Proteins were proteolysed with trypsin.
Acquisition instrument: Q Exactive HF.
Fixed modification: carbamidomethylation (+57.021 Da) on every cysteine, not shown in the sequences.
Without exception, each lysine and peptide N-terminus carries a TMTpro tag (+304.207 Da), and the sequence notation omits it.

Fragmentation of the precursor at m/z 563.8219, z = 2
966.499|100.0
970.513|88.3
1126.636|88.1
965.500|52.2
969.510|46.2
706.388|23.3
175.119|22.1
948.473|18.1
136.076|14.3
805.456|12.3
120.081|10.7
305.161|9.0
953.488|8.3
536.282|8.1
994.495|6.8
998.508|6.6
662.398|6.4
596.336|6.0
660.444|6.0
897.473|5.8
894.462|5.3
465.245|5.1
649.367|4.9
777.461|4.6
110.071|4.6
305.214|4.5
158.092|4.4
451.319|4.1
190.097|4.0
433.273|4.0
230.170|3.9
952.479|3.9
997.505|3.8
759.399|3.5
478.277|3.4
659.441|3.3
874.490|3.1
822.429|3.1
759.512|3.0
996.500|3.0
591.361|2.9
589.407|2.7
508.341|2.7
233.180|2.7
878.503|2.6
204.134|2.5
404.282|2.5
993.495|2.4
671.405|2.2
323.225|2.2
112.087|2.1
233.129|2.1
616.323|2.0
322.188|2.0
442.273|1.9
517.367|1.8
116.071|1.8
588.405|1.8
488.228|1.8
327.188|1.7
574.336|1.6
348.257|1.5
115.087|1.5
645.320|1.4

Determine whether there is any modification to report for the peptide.
No, nothing to report.

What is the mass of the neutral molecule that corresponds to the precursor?
1125.629 Da = 2 × (m/z − 1.00728).

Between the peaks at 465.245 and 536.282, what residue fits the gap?
The gap comes to 71.037. The residue that fits is alanine (A), residue mass 71.037.

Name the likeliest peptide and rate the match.
CALGVFR, probability 0.99

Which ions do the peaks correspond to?
immonium R-NH3 112.087; immonium F 120.081; y1-NH3 158.092; y1 175.119; y2-NH3 305.161; tag ion 305.214; y2 322.188; b1 465.245; y4 478.277; b2 536.282; y5-NH3 574.336; y5 591.361; b3 649.367; y6 662.398; b4 706.388; a5 777.461; b5 805.456; parent 1126.636